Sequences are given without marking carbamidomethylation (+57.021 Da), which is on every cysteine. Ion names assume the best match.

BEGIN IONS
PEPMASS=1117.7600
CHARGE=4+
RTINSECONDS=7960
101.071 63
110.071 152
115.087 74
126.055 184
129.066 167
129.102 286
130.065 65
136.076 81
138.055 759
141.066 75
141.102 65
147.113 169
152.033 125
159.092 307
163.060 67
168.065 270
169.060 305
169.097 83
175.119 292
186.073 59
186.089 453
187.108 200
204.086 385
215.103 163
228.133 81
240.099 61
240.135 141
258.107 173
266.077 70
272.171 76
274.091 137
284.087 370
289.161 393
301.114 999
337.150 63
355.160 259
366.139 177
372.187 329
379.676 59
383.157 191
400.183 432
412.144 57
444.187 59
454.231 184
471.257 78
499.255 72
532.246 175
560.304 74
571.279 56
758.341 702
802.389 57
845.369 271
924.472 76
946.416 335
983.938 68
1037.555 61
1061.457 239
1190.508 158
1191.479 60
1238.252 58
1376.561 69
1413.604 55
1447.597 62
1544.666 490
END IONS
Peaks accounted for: 101.071 is imm Q, 129.066 is int(AG), 141.102 is int(PA-CO), 159.092 is imm W, 169.060 is b2-NH3, 169.097 is int(PA), 175.119 is y1, 186.089 is b2, 187.108 is int(DV-CO), 215.103 is int(DV), 228.133 is int(VQ), 240.099 is int(QE-H2O), 240.135 is int(APA), 258.107 is int(QE), 284.087 is b3-NH3, 289.161 is y2, 301.114 is b3, 337.150 is int(PEQ-H2O), 355.160 is int(PEQ), 372.187 is a4, 379.676 is y6++, 383.157 is b4-NH3, 400.183 is b4, 444.187 is int(QEW), 471.257 is a5, 499.255 is b5, 532.246 is y4, 758.341 is y6, 845.369 is y7, 946.416 is y8, 1061.457 is y9, 1190.508 is y10, 1376.561 is y11, 1447.597 is y12, 1544.666 is y13
Suggested sequence: GQDVVQEWQETSPTREEPAGEQKELAPAWEDTSPEQDNR selected as M+1
Confidence: 45%
Other possibilities: GQDVVQEWQ(deam)ETSPTREEPAGEQKELAPAWEDTSPEQDNR, probability 15%; GQDVVQEWQETSPTREEPAGEQ(deam)KELAPAWEDTSPEQDNR, probability 15%; GQDVVQ(deam)EWQETSPTREEPAGEQKELAPAWEDTSPEQDNR, probability 15%
Organism: Homo sapiens
Observed mass: 4467.011 Da (M+1 peak)

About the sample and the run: Material from Homo sapiens was analysed. The sample: material: primary fibroblasts; treatment: untreated control; extract: cytoplasmic fraction; method: LC-MS/MS data-dependent, Q Exactive, label-free. The protein sample was treated with trypsin for digestion. Fragmentation: HCD.